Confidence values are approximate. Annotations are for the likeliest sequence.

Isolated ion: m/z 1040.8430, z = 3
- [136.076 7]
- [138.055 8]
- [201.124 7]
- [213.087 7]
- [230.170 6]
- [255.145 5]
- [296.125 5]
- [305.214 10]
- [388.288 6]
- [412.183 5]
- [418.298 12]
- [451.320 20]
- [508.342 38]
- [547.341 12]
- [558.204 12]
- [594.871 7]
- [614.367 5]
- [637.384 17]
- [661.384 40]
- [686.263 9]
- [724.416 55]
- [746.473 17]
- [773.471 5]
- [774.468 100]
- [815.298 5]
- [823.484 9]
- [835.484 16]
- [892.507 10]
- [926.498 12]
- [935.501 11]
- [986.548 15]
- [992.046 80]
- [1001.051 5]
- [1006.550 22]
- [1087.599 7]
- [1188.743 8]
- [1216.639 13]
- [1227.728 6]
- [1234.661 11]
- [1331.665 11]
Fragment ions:
y1: 451.320
y2: 508.342
y3: 637.384
y4: 724.416
y5: 823.484
b1: 418.298
b2: 547.341
b3: 661.384
b4: 774.468
b6: 986.548
b7: 1087.599
b8: 1216.639
b9: 1331.665
y6-98: 892.507
y7-98: 1006.550
y9-98: 1234.661
a4: 746.473
int(TV): 201.124
int(PD): 213.087
int(PDTED): 558.204
int(PDTEDQ): 686.263
tag ion: 305.214
Candidates, best first:
1. (tmtpro)-LENLPDTEDQETVDINS(ph)VSEGK(tmtpro) | 99%
Elemental formula: C116[13C]14H213N28[15N]4O53P
Calculated mass: 3119.5044 Da
Precursor mass error: +0.9 ppm
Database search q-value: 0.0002
Precursor neutral mass: 3119.507 Da
Residues the ladder does not order: P5-D6, Q10-S17

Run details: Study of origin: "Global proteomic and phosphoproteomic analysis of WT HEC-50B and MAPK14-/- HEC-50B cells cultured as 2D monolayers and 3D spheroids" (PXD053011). The sample originates from Homo sapiens. Experimental condition: strain: HEC-50B; material: cells; time: 12 days culture; extract: phosphopeptides (Fe-NTA enrichment); mixed conditions: wild type and MAPK14 knockout, 2D monolayer and 3D spheroid; fraction: 4. Proteins were digested with trypsin. Which instrument and fragmentation? Orbitrap Exploris 480 and HCD.